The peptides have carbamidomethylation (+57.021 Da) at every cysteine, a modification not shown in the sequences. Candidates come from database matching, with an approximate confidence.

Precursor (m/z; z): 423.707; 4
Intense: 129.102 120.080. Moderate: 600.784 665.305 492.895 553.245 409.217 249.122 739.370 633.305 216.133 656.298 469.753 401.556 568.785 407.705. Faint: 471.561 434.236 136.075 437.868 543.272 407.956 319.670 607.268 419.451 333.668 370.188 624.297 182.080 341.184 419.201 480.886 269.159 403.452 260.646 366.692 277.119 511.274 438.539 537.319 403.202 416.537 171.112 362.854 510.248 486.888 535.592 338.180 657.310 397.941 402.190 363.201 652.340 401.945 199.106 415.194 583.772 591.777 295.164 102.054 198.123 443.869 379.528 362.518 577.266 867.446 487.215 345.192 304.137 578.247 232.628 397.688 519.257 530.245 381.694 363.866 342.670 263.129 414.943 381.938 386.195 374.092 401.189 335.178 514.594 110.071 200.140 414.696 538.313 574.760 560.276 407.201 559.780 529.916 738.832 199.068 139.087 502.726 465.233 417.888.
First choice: SKFEDM[+15.9949]AKSDKARY
Match confidence: 99%
Modified residues: oxidation on M6; Elemental formula: C72H114N20O25S; Monoisotopic mass: 1690.7985 Da; Share of listed intensity explained: 53%; Backbone bonds with an ion: 13 of 13; Protein match: High mobility group protein B2 (HMGB2, P26583); Protein positions: 58-71; Taxon: Homo sapiens; Neutral mass: 1690.799 Da; Order not shown by the fragments: none
Peaks accounted for: imm(E) at 102.054, imm(F) at 120.080, imm(Y) at 136.075, y(1) at 182.080, b(2)-H2O at 198.123, b(2)-NH3 at 199.106, internal AK at 200.140, b(2) at 216.133, y(4)-NH3++ at 260.646, y(4)++ at 269.159, b(5)++ at 304.137, y(2) at 338.180, b(3)-H2O at 345.192, y(9)+++ at 362.518, b(3) at 363.201, y(6)++ at 370.188, y(13)++++ at 401.945, precursor-CH4SO++++ at 407.705, precursor-CH4SO++++ iso1 at 407.956, y(3) at 409.217, precursor-H2O++++ at 419.201, precursor-NH3++++ at 419.451, y(7)++ at 434.236, y(11)+++ at 443.869, y(8)++ at 469.753, y(12)+++ at 492.895, y(9)-CH4SO++ at 511.274, y(13)+++ at 535.592, y(9)++ at 543.272, y(10)-CH4SO++ at 568.785, b(10)++ at 578.247, y(10)-H2O++ at 591.777, y(10)++ at 600.784, b(5) at 607.268, y(11)-CH4SO++ at 633.305, y(5) at 652.340, y(11)-H2O++ at 656.298, y(11)++ at 665.305, y(12)++ at 738.832, y(6) at 739.370

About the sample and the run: The sample analysed here came from Homo sapiens. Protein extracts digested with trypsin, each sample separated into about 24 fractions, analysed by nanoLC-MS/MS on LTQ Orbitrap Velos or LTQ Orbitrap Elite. Fragmented using HCD.